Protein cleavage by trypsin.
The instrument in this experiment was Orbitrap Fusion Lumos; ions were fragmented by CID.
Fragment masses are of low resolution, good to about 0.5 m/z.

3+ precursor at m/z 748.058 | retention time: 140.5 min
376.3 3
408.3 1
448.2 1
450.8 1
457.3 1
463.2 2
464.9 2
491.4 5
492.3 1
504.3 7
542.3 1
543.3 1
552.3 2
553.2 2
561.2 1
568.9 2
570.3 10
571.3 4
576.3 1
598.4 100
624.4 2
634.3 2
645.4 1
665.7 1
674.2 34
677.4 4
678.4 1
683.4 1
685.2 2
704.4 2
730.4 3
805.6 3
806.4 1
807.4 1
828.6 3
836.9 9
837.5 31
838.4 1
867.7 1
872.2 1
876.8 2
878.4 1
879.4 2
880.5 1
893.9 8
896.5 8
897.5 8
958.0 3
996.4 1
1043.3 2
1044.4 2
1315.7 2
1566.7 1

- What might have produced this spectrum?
  NTIQLPTQPLNSEEWDK(tmt)
Confidence in the match: confident

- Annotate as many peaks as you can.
  376.3: y1; 491.4: y2; 492.3: y2 isotope; 552.3: b5-18; 570.3: b5; 571.3: b5 isotope; 674.2: y9^2; 677.4: y3; 678.4: y3 isotope; 836.9: y12^2; 879.4: b8-17; 880.5: b8-17 isotope; 893.9: y13^2; 896.5: b8; 958.0: y14^2

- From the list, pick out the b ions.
  b5 and b8.